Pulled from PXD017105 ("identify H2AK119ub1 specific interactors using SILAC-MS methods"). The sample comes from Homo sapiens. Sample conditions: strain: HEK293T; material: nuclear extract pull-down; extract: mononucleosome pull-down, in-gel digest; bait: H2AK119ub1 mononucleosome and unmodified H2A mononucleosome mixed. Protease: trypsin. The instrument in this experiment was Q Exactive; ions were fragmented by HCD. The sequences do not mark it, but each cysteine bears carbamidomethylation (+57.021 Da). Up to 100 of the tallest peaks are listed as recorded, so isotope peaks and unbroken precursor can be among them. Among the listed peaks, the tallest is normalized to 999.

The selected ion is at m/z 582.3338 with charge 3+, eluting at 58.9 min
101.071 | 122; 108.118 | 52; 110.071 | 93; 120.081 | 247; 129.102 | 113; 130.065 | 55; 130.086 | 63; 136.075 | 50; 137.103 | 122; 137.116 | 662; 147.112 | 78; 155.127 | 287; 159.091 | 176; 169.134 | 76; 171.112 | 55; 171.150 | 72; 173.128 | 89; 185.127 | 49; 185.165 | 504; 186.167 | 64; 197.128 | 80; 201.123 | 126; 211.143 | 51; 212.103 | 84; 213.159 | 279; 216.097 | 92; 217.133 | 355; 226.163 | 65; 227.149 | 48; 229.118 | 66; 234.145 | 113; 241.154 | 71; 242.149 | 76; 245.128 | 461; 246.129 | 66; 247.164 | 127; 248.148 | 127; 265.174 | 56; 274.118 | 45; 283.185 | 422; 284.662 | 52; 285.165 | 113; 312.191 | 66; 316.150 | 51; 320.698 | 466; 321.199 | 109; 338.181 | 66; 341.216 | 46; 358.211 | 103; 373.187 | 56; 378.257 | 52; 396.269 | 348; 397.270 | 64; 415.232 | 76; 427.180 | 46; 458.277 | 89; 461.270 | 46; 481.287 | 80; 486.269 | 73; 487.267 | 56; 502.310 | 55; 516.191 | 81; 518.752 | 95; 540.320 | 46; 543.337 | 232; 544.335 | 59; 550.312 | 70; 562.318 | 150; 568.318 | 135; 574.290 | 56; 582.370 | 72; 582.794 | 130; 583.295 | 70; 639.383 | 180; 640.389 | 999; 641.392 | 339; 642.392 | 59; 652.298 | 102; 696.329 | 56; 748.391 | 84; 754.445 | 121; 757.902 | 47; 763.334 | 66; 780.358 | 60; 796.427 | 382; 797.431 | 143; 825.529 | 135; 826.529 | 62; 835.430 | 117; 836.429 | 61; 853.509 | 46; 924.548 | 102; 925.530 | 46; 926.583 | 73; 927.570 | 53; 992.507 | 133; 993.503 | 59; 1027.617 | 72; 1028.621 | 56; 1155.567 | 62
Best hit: VLQK(+8.01)LDDDGLPFIGAK(+8.01), high, 99%
Modified residues: a heavy SILAC label on K4 and a heavy SILAC label on K16; Calculated monoisotopic mass: 1743.9742 Da; Precursor error: +3.1 ppm; Intensity explained: 48%; Cleavages seen: 11 of 15; Neutral mass: 1743.980 Da; Order taken from the database: V1-L2, K4-L5, D8-G9
Matched peaks: y_6 (640.389), y_1-H2O (137.116), a_2 (185.165), y_6^2+ (320.698), y_3 (283.185), y_4 (396.269), y_6 isotope (641.392), y_1 (155.127), b_2 (213.159), imm(F) (120.081), y_5 (543.337), b_9 (992.507), imm(Q) (101.071), y_6^2+ isotope (321.199), LPF internal (358.211), GLPF internal (415.232), IGA internal (242.149), PFIGA internal (486.269), y_2 (226.163), a_2 isotope (186.167), y_4 isotope (397.270), y_11 (1155.567), y_5 isotope (544.335), y_6 2nd isotope (642.392), b_9 isotope (993.503), y_3-H2O (265.174), y_4-H2O (378.257), b_3 (341.216), y_9 (925.530)